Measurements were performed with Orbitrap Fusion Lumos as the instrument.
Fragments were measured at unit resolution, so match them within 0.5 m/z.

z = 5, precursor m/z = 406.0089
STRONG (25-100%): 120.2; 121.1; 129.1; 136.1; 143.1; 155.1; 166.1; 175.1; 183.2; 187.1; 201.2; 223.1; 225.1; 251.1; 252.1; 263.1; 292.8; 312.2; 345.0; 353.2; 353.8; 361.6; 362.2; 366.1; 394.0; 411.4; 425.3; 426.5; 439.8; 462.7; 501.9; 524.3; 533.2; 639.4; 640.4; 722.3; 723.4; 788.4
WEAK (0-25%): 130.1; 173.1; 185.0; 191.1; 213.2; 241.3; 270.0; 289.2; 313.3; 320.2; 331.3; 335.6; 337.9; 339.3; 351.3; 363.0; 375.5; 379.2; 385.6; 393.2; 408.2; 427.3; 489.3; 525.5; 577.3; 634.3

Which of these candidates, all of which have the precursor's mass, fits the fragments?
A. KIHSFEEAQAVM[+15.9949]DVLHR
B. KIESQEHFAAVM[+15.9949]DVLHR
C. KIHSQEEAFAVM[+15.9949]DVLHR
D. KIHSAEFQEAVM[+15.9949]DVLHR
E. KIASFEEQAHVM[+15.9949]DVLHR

Selected: C, KIHSQEEAFAVM[+15.9949]DVLHR.

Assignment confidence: confident
Assignments: 175.1 = y1; 524.3 = y4; 639.4 = y5; 425.3 = y3; 120.2 = Imm-F; 312.2 = y2; 462.7 = b8++; 362.2 = b3-NH3 or b6++; 225.1 = b2-NH3; 640.4 = y5 isotope; 351.3 = a3; 379.2 = b3; 525.5 = y4 isotope; 577.3 = b5-NH3; 213.2 = y3++